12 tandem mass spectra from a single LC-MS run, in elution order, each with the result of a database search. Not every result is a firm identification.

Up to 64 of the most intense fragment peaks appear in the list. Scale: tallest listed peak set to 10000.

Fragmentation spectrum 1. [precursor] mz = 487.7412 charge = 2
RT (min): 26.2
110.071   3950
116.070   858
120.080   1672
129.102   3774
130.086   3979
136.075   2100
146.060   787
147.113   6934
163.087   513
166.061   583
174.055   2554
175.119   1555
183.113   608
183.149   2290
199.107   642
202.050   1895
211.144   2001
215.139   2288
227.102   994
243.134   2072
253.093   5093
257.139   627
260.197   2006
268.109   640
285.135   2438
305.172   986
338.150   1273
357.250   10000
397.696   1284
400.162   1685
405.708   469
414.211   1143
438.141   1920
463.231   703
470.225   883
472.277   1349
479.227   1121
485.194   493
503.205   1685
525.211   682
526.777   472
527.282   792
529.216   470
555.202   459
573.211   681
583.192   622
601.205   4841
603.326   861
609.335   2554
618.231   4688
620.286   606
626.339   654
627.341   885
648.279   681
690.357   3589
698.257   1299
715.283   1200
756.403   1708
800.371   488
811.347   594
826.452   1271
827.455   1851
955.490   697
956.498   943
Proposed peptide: W[Dioxidation]FHDPLK - 90%
Marked peaks:
H immonium: 110.071
F immonium: 120.080
y1-H2O: 129.102
y1-NH3: 130.086
y1: 147.113
internal PL-CO: 183.149
internal PL: 211.144
internal HD: 253.093
internal FH-CO: 257.139
y2: 260.197
internal FH: 285.135
y5^2: 305.172
a2: 338.150
y3: 357.250
internal FHD: 400.162
internal HDPL: 463.231
y4: 472.277
p-NH3^2: 479.227
b3-H2O: 485.194
b3: 503.205
y5: 609.335
b4: 618.231
b5: 715.283
y6: 756.403

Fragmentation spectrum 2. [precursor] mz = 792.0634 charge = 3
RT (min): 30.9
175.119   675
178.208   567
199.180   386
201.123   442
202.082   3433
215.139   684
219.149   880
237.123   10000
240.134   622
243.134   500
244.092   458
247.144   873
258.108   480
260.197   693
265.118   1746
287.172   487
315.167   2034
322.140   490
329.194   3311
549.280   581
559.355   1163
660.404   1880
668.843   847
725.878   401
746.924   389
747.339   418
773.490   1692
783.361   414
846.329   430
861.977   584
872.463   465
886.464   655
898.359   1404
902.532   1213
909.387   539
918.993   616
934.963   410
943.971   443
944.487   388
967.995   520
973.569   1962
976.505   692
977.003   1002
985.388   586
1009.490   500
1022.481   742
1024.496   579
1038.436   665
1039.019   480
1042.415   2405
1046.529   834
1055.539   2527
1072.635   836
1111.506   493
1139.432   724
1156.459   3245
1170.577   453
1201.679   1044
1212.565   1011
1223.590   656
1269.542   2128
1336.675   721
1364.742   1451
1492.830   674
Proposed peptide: TYGTN[Deamidated]NTEKYEVAELTGNKLK - 75% or TYGTNN[Deamidated]TEKYEVAELTGNKLK - 15%
Marked peaks, assuming the first:
internal LT: 215.139
a2: 237.123
internal EL: 243.134
y2: 260.197
b2: 265.118
b3: 322.140
y5: 559.355
y6: 660.404
y13^2: 746.924
y7: 773.490
y8: 902.532
y16^2: 918.993
y17-NH3^2: 967.995
y9: 973.569
y17^2: 976.505
y17^2 iso1: 977.003
y19-H2O^2: 1046.529
y19^2: 1055.539
y10: 1072.635
y11: 1201.679
y12: 1364.742
y13: 1492.830

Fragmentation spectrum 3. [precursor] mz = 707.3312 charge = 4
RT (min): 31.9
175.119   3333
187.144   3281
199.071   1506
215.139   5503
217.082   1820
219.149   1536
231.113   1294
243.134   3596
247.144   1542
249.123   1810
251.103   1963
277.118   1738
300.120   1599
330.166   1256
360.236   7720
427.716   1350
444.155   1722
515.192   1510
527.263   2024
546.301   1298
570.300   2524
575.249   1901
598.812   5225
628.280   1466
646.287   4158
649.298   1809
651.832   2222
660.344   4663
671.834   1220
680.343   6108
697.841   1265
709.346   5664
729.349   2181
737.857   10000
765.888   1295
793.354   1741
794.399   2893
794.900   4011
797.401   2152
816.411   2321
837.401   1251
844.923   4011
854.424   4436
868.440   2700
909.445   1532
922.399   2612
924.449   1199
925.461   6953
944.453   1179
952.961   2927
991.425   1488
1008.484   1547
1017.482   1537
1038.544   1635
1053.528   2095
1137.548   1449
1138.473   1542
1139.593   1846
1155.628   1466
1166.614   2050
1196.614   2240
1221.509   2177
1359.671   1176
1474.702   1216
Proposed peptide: IEGAGM[Oxidation]AFESETIDYGTIAH[Carbamidomethyl]NADGKR - 90%
Marked peaks:
y1: 175.119
internal ES-H2O: 199.071
a2: 215.139
internal ES: 217.082
b2: 243.134
internal FE-CO: 249.123
internal FE: 277.118
internal TID: 330.166
y3: 360.236
y7^2: 427.716
y5: 546.301
y10^2: 570.300
b6: 575.249
y11^2: 598.812
b7-H2O: 628.280
b7: 646.287
y6: 660.344
y12-NH3^2: 671.834
y12^2: 680.343
y13-NH3^2: 729.349
y13^2: 737.857
b8: 793.354
y14^2: 794.399
y14^2 iso1: 794.900
y7-NH3: 837.401
y15^2: 844.923
y7: 854.424
y16^2: 909.445
b9: 922.399
y8: 925.461
y17-NH3^2: 944.453
y17^2: 952.961
b10-H2O: 991.425
y18-H2O^2: 1008.484
y18^2: 1017.482
y9: 1038.544
b11: 1138.473
y10: 1139.593
y11: 1196.614
b12-H2O: 1221.509
y12: 1359.671
y13: 1474.702

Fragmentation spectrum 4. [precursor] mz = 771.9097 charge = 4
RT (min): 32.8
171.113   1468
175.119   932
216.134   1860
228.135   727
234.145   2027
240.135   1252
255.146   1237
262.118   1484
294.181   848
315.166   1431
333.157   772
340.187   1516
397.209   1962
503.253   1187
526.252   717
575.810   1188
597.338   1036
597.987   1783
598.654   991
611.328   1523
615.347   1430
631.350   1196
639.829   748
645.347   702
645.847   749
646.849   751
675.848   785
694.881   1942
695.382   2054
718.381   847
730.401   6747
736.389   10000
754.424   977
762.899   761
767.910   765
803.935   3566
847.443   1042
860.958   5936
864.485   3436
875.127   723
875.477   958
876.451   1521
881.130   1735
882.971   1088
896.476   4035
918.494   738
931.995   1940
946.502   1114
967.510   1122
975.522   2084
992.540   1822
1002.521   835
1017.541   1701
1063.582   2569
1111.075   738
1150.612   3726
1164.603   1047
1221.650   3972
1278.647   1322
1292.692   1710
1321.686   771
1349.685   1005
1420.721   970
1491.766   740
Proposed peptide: GLGSKPTTLRDYVAFNAAASAQKPLEYSK selected as M+1 - 99%
Marked peaks:
b2: 171.113
y2-H2O: 216.134
b3: 228.135
y2: 234.145
internal FN: 262.118
b4: 315.166
internal AFN: 333.157
internal PLE: 340.187
y3: 397.209
internal PLEY: 503.253
y4: 526.252
y10^2: 575.810
b17^3: 597.987
y11^2: 611.328
b12^2: 645.347
b12^2 iso1: 645.847
y12^2: 646.849
b13^2: 694.881
b13^2 iso1: 695.382
y6-H2O: 718.381
b14^2: 730.401
y6: 736.389
b15^2: 803.935
b16^2: 860.958
y7: 864.485
y24^3: 881.130
b17^2: 896.476
b18^2: 931.995
b19^2: 967.510
y8-NH3: 975.522
y8: 992.540
b20-NH3^2: 1002.521
y9: 1063.582
y10: 1150.612
y11: 1221.650
y12: 1292.692

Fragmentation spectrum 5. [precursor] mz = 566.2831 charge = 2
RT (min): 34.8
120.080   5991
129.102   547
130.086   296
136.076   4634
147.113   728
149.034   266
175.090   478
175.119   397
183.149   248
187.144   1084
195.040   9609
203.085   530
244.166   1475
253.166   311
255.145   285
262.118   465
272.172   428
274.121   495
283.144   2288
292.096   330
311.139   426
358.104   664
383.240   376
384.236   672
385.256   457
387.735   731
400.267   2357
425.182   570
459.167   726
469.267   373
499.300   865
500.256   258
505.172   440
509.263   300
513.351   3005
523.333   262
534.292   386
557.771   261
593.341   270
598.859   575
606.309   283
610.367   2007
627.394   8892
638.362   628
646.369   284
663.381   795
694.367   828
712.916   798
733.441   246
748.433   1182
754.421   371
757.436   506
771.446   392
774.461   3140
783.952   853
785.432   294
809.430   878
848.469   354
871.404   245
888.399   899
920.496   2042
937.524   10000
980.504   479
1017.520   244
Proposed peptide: GDYFNIRPK with a sodium ion in place of a proton (+21.982 Da); the site is not settled - 90%
Marked peaks:
F immonium: 120.080
y1-H2O: 129.102
y1-NH3: 130.086
Y immonium: 136.076
y1: 147.113
b2: 195.040
y2: 244.166
internal FN: 262.118
internal YF-CO: 283.144
internal YF: 311.139
b3: 358.104
y3-NH3: 383.240
internal NIR: 384.236
y6^2: 387.735
y3: 400.267
internal YFN: 425.182
y7^2: 469.267
b4: 505.172
y4: 513.351
p-NH3^2: 557.771
y5-NH3: 610.367
y5: 627.394
y6-NH3: 757.436
y6: 774.461
b7: 888.399
y7-NH3: 920.496
y7: 937.524

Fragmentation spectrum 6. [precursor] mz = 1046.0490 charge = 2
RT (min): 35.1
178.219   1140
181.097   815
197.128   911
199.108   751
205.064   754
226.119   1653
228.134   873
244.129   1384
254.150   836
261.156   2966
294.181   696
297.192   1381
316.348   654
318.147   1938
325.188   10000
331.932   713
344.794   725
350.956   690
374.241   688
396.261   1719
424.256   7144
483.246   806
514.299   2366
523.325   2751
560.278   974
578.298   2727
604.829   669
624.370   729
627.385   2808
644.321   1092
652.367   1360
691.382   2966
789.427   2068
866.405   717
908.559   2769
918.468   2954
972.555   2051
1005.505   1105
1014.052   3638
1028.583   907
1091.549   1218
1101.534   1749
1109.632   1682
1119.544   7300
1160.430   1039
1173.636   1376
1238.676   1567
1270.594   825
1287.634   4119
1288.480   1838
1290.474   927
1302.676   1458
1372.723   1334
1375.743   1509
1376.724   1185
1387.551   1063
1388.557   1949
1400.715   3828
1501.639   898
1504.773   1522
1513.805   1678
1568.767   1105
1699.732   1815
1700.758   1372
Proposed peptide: [Delta:H(2)C(2)]-LGQVVEHESNPAILGM[Oxidation]INK - 90%
Marked peaks:
b2: 197.128
internal GM[Oxidation]: 205.064
internal QV: 228.134
y2-NH3: 244.129
y2: 261.156
a3: 297.192
internal LGM[Oxidation]: 318.147
b3: 325.188
y3: 374.241
a4: 396.261
b4: 424.256
y5-CH4SO: 514.299
b5: 523.325
b10^2: 560.278
y5: 578.298
a6: 624.370
y6-CH4SO: 627.385
b12^2: 644.321
b6: 652.367
y6: 691.382
b7: 789.427
y9-CH4SO: 908.559
b8: 918.468
y9: 972.555
b9: 1005.505
p-CH4SO^2: 1014.052
a10: 1091.549
b10-H2O: 1101.534
y11-CH4SO: 1109.632
b10: 1119.544
y11: 1173.636
y12-CH4SO: 1238.676
b12: 1287.634
y12: 1302.676
a13: 1372.723
y13-CH4SO: 1375.743
b13: 1400.715
y14-CH4SO: 1504.773
b14: 1513.805
y14: 1568.767

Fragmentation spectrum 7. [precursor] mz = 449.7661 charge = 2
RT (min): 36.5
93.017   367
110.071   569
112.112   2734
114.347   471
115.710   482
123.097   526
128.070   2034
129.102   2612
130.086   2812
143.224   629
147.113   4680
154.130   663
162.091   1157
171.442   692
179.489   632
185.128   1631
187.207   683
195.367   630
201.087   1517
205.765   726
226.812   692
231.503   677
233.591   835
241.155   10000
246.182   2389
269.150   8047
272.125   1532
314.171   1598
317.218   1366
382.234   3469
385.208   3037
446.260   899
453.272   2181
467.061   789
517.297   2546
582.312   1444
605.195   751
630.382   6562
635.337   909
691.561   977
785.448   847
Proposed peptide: [Delta:H(2)C(2)]-IELAEAVK - 85% or another sequence or form - 15%
Marked peaks:
a1: 112.112
y1-H2O: 129.102
y1-NH3: 130.086
y1: 147.113
internal LA: 185.128
internal AE: 201.087
a2: 241.155
y2: 246.182
b2: 269.150
internal AEA: 272.125
internal ELA: 314.171
y3: 317.218
b3: 382.234
internal LAEA: 385.208
y4: 446.260
b4: 453.272
y5: 517.297
b5: 582.312
y6: 630.382
b6-H2O: 635.337

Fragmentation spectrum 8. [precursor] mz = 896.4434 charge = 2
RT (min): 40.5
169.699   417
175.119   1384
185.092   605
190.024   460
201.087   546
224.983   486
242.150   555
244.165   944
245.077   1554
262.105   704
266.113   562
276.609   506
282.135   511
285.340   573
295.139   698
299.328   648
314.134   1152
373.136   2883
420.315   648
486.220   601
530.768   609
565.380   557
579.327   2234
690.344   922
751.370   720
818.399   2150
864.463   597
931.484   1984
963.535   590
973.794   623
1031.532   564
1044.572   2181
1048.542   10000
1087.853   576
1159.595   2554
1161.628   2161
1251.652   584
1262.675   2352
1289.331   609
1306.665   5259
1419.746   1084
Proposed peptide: DEQIFDLIQE[Methyl]EKDR - 40% or DEQIFDLIQEE[Methyl]KDR - 40% or another sequence or form - 20%
The doubt is over which residue is modified.
Marked peaks, assuming the first:
y1: 175.119
internal QI: 242.150
b2: 245.077
b3: 373.136
b4: 486.220
y5: 690.344
y6: 818.399
y7: 931.484
y8: 1044.572
y9: 1159.595
y10: 1306.665
y11: 1419.746

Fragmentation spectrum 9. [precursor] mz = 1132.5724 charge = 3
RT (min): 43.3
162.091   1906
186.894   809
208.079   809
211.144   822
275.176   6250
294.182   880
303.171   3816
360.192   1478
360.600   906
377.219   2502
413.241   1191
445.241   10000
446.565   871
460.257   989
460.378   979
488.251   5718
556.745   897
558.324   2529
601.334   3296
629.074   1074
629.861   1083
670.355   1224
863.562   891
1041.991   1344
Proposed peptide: [Delta:H(2)C(2)]-IYGQLSITPLTTPVNC[Carbamidomethyl]NGM[Oxidation]NNGHITVIPSGGK - 35% or another sequence or form - 65%
Marked peaks:
internal PL: 211.144
a2: 275.176
b2: 303.171
b3: 360.192
internal TPLT: 413.241
y5: 445.241
a4: 460.257
b4: 488.251
y6: 558.324
b5: 601.334
b6-H2O: 670.355

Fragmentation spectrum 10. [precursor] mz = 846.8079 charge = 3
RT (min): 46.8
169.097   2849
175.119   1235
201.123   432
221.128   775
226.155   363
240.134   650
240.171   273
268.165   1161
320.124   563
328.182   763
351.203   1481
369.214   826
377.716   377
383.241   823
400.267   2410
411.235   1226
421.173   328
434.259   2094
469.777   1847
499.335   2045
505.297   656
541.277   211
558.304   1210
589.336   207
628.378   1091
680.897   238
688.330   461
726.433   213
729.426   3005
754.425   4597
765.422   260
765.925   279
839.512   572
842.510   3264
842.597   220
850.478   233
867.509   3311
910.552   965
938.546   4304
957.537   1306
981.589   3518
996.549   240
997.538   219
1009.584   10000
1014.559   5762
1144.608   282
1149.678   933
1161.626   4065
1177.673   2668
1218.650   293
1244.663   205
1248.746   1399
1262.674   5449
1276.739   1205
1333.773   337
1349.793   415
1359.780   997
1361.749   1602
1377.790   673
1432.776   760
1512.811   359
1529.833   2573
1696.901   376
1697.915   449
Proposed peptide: [Delta:H(2)C(2)]-RLDFPVLAAPAVTFGDITEVPKR - 80% or another sequence or form - 20%
Marked peaks:
internal AP: 169.097
y1: 175.119
internal VT: 201.123
internal PK: 226.155
internal AAP: 240.134
internal PAV: 268.165
internal FGD: 320.124
b5^2: 328.182
internal PAVT: 369.214
b6^2: 377.716
a3: 383.241
y3: 400.267
b3: 411.235
internal TFGD: 421.173
b7^2: 434.259
b8^2: 469.777
y4: 499.335
b9^2: 505.297
b4-NH3: 541.277
b4: 558.304
b11^2: 589.336
y5: 628.378
a6: 726.433
y6: 729.426
b6: 754.425
y14^2: 765.422
y14^2 iso1: 765.925
a7: 839.512
y7: 842.510
b7-NH3: 850.478
b7: 867.509
a8: 910.552
b8: 938.546
y8: 957.537
a9: 981.589
y9-H2O: 996.549
y9-NH3: 997.538
b9: 1009.584
y9: 1014.559
y10-NH3: 1144.608
a11: 1149.678
y10: 1161.626
b11: 1177.673
y11-H2O: 1244.663
a12: 1248.746
y11: 1262.674
b12: 1276.739
a13: 1349.793
b13-H2O: 1359.780
y12: 1361.749
b13: 1377.790
y13: 1432.776
y14-NH3: 1512.811
y14: 1529.833
b16: 1696.901
b16 iso1: 1697.915

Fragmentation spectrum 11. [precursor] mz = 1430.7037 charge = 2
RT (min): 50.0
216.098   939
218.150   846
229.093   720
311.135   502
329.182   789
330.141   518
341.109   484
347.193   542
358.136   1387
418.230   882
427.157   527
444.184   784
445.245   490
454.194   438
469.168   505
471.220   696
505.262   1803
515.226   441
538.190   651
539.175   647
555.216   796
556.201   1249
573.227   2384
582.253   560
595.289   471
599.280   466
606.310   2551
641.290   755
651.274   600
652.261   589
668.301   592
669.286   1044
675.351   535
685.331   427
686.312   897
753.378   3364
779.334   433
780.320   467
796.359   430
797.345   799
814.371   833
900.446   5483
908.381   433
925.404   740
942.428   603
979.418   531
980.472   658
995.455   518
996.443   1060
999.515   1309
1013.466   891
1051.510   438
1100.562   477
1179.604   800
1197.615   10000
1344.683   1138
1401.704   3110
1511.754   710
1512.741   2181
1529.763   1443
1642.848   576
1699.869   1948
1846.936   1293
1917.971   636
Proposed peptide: SQNNELQQAFGIQGFPTVFFTSAEAK selected as M+1 - 99%
Marked peaks:
b2: 216.098
y2: 218.150
internal NN: 229.093
y3-H2O: 329.182
b3: 330.141
y3: 347.193
internal NNE: 358.136
y4: 418.230
b4-NH3: 427.157
b4: 444.184
internal FPTV: 445.245
internal NNEL: 471.220
y5: 505.262
b5-H2O: 555.216
b5-NH3: 556.201
b5: 573.227
y6: 606.310
b6-H2O: 668.301
b6-NH3: 669.286
b6: 686.312
y7: 753.378
b7-H2O: 796.359
b7-NH3: 797.345
b7: 814.371
y8: 900.446
b8-NH3: 925.404
b8: 942.428
b9-H2O: 995.455
b9-NH3: 996.443
y9: 999.515
b9: 1013.466
y10: 1100.562
y11-H2O: 1179.604
y11: 1197.615
y12: 1344.683
y13: 1401.704
y14-H2O: 1511.754
y14-NH3: 1512.741
y14: 1529.763
y15: 1642.848
y16: 1699.869
y17: 1846.936
y18: 1917.971

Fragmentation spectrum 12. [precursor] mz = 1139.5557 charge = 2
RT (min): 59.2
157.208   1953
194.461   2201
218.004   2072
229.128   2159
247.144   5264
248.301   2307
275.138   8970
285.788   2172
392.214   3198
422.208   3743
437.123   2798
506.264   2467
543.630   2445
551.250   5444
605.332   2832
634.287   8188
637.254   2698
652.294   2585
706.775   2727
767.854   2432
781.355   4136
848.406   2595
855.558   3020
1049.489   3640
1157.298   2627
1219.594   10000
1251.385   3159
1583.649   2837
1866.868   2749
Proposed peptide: [Delta:H(2)C(2)]-TFFETFFLGISNDQNVSGTK - 40% or another sequence or form - 60%
Marked peaks:
a2: 247.144
b2: 275.138
y4: 392.214
b3: 422.208
b4: 551.250
y6: 605.332
b5-H2O: 634.287
b5: 652.294
b6-H2O: 781.355
y8: 848.406
y10: 1049.489
y12: 1219.594

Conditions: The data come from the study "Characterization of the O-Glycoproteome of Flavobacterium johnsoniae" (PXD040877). The sample originates from Flavobacterium johnsoniae UW101. Conditions of this sample: strain: UW101; extract: SDS-PAGE gel bands, trypsin digest. The proteins were cleaved with trypsin. Measurements were performed with Orbitrap Fusion Lumos as the instrument.